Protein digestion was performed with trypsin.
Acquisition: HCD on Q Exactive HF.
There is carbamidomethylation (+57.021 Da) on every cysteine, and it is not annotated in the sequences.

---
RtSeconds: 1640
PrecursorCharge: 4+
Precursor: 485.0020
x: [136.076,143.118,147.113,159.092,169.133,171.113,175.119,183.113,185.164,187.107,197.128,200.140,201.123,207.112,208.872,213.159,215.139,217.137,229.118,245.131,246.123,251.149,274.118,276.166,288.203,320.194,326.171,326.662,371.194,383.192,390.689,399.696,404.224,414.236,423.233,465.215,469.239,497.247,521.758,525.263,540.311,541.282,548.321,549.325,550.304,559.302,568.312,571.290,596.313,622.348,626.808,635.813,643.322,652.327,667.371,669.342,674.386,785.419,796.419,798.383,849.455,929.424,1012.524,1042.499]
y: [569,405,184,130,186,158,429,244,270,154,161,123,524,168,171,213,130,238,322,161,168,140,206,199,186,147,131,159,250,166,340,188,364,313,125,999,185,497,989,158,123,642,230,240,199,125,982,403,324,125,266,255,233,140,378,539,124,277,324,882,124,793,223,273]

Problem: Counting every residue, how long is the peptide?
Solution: It has 17 residues.

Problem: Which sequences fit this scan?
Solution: AKDVPGVEVLMEQHQTR (confidence 99%)

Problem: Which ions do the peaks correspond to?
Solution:
m/z 465.22: y7 2+
m/z 521.76: y8 2+
m/z 568.31: b6
m/z 798.38: y6
m/z 929.42: y7
m/z 541.28: y4
m/z 669.34: y5
m/z 201.12: internal-VE-CO
m/z 175.12: y1
m/z 571.29: y9 2+
m/z 667.37: b7
m/z 404.22: y3
m/z 390.69: y6-H2O 2+
m/z 796.42: b8
m/z 229.12: internal-VE
m/z 414.24: b4
m/z 1042.50: y8
m/z 185.16: internal-VL-CO
m/z 626.81: y10-H2O 2+
m/z 635.81: y10 2+
m/z 183.11: b2-NH3
m/z 217.14: internal-LM-CO
m/z 213.16: internal-VL
m/z 276.17: y2
m/z 399.70: y6 2+
m/z 169.13: internal-VP-CO
m/z 383.19: internal-PGVE
m/z 197.13: internal-VP
m/z 245.13: internal-LM
m/z 326.66: y5-NH3 2+
m/z 326.17: y5-H2O 2+
m/z 540.31: a6
m/z 200.14: b2

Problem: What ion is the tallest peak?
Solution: Identity of m/z 465.215: y7 2+ - the last 7 residues (MEQHQTR), charge 2+.

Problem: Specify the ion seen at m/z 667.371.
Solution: The ion at m/z 667.371 is b7, corresponding to the first 7 residues (AKDVPGV), charge 1+.

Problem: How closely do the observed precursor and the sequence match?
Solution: Calculated m/z: 485.0032; error: -2.4 ppm.